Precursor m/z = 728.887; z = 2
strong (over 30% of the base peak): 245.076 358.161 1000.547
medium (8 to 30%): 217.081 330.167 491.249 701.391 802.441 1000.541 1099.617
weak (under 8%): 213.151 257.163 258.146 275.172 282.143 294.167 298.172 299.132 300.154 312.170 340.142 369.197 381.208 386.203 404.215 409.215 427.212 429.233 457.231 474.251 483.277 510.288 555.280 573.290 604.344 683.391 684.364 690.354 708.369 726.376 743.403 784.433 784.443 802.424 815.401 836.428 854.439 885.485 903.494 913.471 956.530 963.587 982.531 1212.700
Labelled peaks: 275.17 (y2) | 404.22 (y3) | 491.25 (y4) | 701.39 (y6) | 802.42 (y7) | 903.49 (y8) | 1000.54 (y9) | 1099.62 (y10) | 1212.70 (y11) | 245.08 (b2) | 358.16 (b3) | 457.23 (b4) | 257.16 (y2-H2O) | 258.15 (y2-NH3) | 386.20 (y3-H2O) | 684.36 (y6-NH3) | 784.43 (y7-H2O) | 982.53 (y9-H2O) | 217.08 (a2) | 330.17 (a3) | 429.23 (a4) | 300.15 (internal-PTT) | 555.28 (internal-PISEQ)
Assignment: DEIVPTTPISEQK
Conf.: 99%
Mods: none
Intensity explained: 58%
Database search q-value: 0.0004
Order taken from the database: D1-E2, P8-I9, Q12-K13

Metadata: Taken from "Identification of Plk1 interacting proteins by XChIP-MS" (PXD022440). This sample is of Xenopus laevis origin. Recorded for this sample: material: chromatin immunoprecipitate from sperm nuclei replicated in egg extract; extract: formaldehyde cross-linked chromatin immunoprecipitation, in-gel tryptic digest. Proteins were subjected to digestion with trypsin. The instrument in this experiment was TripleTOF 4600.